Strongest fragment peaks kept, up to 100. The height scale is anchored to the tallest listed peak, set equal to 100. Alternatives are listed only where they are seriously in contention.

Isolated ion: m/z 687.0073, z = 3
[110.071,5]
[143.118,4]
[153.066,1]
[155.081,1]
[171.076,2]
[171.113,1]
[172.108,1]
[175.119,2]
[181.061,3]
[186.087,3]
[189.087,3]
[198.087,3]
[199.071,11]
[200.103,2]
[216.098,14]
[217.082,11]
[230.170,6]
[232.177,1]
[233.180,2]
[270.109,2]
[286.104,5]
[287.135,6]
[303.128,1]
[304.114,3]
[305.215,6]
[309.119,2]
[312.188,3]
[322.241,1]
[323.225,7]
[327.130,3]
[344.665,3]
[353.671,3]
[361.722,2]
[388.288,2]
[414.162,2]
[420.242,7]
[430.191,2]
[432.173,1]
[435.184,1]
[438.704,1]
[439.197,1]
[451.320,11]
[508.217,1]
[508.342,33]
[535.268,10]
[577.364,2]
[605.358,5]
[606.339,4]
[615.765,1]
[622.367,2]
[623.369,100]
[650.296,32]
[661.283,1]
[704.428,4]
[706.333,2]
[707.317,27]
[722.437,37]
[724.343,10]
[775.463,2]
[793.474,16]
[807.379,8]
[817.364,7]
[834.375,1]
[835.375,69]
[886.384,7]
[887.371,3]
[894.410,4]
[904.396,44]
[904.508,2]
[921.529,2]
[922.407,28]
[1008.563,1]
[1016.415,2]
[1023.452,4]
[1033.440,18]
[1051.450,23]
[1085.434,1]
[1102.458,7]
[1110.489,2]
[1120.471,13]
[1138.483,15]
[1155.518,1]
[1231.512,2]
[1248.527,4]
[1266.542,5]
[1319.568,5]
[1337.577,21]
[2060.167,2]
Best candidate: [+304.2071]-DDDGQSESQAVN[+0.9840]GK[+304.2071] (confidence 0.99)
Modified residues: a TMTpro tag on the N-terminus, deamidation on N12 and a TMTpro tag on K14 | Mass error: +0.1 ppm | Matched intensity: 86% | Taxon: Rattus norvegicus | Observed mass: 2058.000 Da
Peak annotations:
y1	451.320
y2	508.342
y3	623.369
y3^2+	312.188
y4	722.437
y4^2+	361.722
y5	793.474
y6	921.529
y7	1008.563
b1	420.242
b2	535.268
b3	650.296
b4	707.317
b5	835.375
b6	922.407
b7	1051.450
b8	1138.483
b9	1266.542
b10	1337.577
y3-H2O	605.358
y3-NH3	606.339
y4-H2O	704.428
y6-NH3	904.508
b5-H2O	817.364
b6-H2O	904.396
b7-H2O	1033.440
b8-H2O	1120.471
b9-H2O	1248.527
b10-H2O	1319.568
a5	807.379
a6	894.410
a7	1023.452
a8	1110.489
int AV-CO	143.118
int AV	171.113
int QA-CO	172.108
int GQ	186.087
int SE-CO	189.087
int QS-H2O	198.087
int SE-H2O	199.071
int QA	200.103
int QS	216.098
int SE	217.082
int SES-H2O	286.104
int SQA	287.135
int SES	304.114
int QSES	432.173
intact tag	305.215

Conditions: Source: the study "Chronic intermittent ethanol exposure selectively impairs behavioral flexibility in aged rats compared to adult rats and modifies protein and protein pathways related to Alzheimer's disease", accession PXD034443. In terms of species, the sample is from Rattus norvegicus. The protease used was trypsin. Source instrument: Q Exactive HF.